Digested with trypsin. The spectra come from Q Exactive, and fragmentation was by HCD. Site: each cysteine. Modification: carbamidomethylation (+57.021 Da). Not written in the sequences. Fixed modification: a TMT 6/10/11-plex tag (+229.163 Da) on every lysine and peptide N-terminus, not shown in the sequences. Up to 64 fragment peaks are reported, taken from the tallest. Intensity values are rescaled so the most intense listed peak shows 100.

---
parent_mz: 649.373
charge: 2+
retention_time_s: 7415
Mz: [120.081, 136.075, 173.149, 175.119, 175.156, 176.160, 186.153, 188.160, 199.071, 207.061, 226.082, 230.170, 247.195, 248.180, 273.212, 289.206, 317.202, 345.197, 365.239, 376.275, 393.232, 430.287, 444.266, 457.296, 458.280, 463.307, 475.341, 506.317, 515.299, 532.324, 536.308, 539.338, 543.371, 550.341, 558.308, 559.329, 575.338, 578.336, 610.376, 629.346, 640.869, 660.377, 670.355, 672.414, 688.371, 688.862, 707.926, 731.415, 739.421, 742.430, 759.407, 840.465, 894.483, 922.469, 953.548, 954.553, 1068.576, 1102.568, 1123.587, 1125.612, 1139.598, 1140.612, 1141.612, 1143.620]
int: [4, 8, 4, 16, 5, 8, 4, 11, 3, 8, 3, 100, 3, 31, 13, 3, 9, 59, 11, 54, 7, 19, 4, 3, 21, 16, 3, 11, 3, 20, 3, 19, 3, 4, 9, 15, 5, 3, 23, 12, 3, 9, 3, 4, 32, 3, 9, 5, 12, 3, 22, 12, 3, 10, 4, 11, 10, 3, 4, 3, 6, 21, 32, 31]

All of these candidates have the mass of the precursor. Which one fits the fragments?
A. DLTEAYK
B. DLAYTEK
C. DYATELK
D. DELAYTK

Answer: A
Matched b and y ions: 12 for A, 6 for B, 4 for C and 4 for D.

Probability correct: 0.99
Fragment matches: 376.275 y(1), 539.338 y(2), 610.376 y(3), 739.421 y(4), 840.465 y(5), 953.548 y(6), 345.197 b(1), 458.280 b(2), 559.329 b(3), 688.371 b(4), 759.407 b(5), 922.469 b(6), 670.355 b(4)-H2O, 317.202 a(1), 430.287 a(2), 660.377 a(4), 731.415 a(5), 136.075 imm(Y), 230.170 tag ion